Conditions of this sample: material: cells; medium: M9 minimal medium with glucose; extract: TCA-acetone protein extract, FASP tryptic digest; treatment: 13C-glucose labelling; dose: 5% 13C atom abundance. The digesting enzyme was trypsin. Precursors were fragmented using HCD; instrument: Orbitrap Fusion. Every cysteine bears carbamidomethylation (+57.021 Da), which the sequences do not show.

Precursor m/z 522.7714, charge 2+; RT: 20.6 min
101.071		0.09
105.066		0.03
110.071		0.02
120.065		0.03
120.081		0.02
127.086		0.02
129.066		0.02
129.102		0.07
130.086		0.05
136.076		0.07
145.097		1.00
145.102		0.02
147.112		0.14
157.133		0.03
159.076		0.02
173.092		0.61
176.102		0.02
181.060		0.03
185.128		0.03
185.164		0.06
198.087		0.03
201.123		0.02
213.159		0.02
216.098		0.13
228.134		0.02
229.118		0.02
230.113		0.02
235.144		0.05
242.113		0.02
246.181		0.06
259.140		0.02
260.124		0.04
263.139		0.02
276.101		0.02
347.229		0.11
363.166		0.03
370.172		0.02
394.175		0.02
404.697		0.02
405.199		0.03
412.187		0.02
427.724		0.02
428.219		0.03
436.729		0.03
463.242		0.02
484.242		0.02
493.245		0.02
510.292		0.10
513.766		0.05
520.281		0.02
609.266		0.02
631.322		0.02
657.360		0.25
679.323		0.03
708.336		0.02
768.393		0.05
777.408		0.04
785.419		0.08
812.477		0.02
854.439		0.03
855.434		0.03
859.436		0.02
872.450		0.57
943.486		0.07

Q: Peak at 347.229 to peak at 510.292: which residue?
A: gap=163.063; residue=tyrosine (Y); residue mass=163.063

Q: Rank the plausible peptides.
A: TASQFYTVK
P(correct): 99%
Lower-ranked matches: none found

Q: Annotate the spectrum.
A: imm. Q at 101.071, imm. F at 120.081, y1-H2O at 129.102, y1-NH3 at 130.086, imm. Y at 136.076, a2 at 145.097, y1 at 147.112, AS internal at 159.076, b2 at 173.092, SQ-H2O internal at 198.087, TV internal at 201.123, SQ internal at 216.098, b3-H2O at 242.113, y2 at 246.181, b3 at 260.124, y3 at 347.229, SQF internal at 363.166, b4-H2O at 370.172, FYT-H2O internal at 394.175, FYT internal at 412.187, y7-H2O++ at 427.724, y7-NH3++ at 428.219, y7++ at 436.729, y8-H2O++ at 463.242, y4 at 510.292, prec-H2O++ at 513.766, y5 at 657.360, y6-NH3 at 768.393, y6 at 785.419, y7-H2O at 854.439, y7 at 872.450, y8 at 943.486

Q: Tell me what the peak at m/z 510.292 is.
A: That's y4 at m/z 510.292, in other words the last 4 residues (YTVK), charge 1+.